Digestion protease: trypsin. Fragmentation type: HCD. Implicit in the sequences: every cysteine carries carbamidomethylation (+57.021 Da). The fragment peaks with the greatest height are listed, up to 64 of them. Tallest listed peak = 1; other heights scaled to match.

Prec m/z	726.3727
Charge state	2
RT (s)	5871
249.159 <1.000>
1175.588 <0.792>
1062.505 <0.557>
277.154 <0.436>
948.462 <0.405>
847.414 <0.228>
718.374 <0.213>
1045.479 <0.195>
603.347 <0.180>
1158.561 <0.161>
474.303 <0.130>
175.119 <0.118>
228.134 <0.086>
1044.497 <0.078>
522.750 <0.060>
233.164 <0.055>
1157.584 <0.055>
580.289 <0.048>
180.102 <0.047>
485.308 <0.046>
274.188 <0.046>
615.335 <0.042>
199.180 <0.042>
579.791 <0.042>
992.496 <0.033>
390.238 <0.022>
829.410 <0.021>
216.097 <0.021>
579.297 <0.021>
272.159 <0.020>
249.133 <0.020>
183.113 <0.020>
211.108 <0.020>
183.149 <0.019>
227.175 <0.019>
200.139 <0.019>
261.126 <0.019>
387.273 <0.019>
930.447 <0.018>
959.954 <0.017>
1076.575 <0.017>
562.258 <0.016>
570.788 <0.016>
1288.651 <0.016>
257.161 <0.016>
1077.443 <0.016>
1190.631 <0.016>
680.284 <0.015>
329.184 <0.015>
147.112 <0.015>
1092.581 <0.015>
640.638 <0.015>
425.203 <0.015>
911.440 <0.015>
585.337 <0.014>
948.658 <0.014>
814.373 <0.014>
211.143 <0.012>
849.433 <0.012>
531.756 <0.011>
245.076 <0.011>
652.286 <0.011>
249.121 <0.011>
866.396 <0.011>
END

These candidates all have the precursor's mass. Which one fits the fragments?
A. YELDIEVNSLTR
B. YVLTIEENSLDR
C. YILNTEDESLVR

C fits best.

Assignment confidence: 99%
Explained peaks: 175.119 -> y1, 199.180 -> int IL-CO, 200.139 -> int LN-CO, 216.097 -> int NT, 227.175 -> int IL, 228.134 -> int LN, 245.076 -> int ED, 249.159 -> a2, 257.161 -> y2-NH3, 274.188 -> y2, 277.154 -> b2, 329.184 -> int LNT, 387.273 -> y3, 390.238 -> b3, 474.303 -> y4, 522.750 -> y9-H2O++, 531.756 -> y9++, 579.297 -> y10-H2O++, 585.337 -> y5-H2O, 603.347 -> y5, 718.374 -> y6, 829.410 -> y7-H2O, 847.414 -> y7, 930.447 -> y8-H2O, 948.462 -> y8, 1044.497 -> y9-H2O, 1045.479 -> y9-NH3, 1062.505 -> y9, 1157.584 -> y10-H2O, 1158.561 -> y10-NH3, 1175.588 -> y10